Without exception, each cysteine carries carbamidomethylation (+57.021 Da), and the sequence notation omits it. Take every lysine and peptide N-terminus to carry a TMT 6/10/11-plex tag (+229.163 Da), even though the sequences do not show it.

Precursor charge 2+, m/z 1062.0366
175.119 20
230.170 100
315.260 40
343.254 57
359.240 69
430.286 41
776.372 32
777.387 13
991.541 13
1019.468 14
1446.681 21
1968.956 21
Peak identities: 175.119 is y1 +R; 359.240 is y3 +LA; 776.372 is y7; 343.254 is b1 +L; 430.286 is b2 +S; 991.541 is b7; 315.260 is a1; 230.170 is tag ion
Call: LSFTGQQINEAACDLAR
Estimated probability: 0.90
Modified residues: only the fixed ones; Elemental formula: C87[13C]4H148N25[15N]O30S; Calculated mass: 2122.0680 Da; Bonds covered: 6 of 16; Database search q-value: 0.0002; From protein: Betaine--homocysteine S-methyltransferase 1 (bhmt, Q32LQ4); Location: 87-103; Protein's organism: Danio rerio; Neutral mass: 2122.059 Da; Order taken from the database: F3-Q7, I8-E10, A11-D14, L15-A16

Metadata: Taxonomy: Danio rerio. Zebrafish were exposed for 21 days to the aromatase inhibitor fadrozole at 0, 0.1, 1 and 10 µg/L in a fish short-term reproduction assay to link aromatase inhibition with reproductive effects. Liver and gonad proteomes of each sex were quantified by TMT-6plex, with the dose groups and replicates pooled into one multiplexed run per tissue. Recorded for this sample: material: testis; time: 21 days exposure. Proteins were proteolysed with trypsin. The instrument was Q Exactive.